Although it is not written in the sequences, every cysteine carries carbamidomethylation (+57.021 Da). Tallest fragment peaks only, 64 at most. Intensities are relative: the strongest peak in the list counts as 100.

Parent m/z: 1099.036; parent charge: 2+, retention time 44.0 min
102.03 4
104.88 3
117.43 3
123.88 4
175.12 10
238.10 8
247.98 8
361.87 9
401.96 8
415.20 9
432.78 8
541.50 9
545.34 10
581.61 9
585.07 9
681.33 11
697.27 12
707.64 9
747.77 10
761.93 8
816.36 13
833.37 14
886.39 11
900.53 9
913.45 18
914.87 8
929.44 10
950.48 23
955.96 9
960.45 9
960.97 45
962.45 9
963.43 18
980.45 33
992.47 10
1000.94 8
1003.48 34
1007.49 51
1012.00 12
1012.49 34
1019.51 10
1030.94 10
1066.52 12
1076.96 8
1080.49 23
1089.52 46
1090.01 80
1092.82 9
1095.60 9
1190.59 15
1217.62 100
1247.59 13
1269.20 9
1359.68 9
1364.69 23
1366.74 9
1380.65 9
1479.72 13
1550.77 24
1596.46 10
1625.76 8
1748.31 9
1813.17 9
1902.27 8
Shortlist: {"VNGTFQADFPLGPATQGGTYR": "99%"}
Calculated monoisotopic mass: 2196.0600 Da; Intensity explained: 47%; Bond coverage: 10 of 20; Residues the ladder does not order: V1-N2, G3-T4, F5-Q6, P10-L11, P13-T15, Q16-Y20
Fragment annotation:
* 175.12 = y1
* 681.33 = y6
* 816.36 = b8-NH3
* 833.37 = b8
* 913.45 = y17(2+)
* 950.48 = y9
* 962.45 = b9-H2O
* 963.43 = b9-NH3
* 980.45 = b9
* 992.47 = y19(2+)
* 1007.49 = y10
* 1090.01 = prec-H2O(2+)
* 1190.59 = b11
* 1217.62 = y12
* 1247.59 = b12
* 1364.69 = y13
* 1479.72 = y14
* 1550.77 = y15

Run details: The fragmentation method was HCD. Material: synthetic peptides.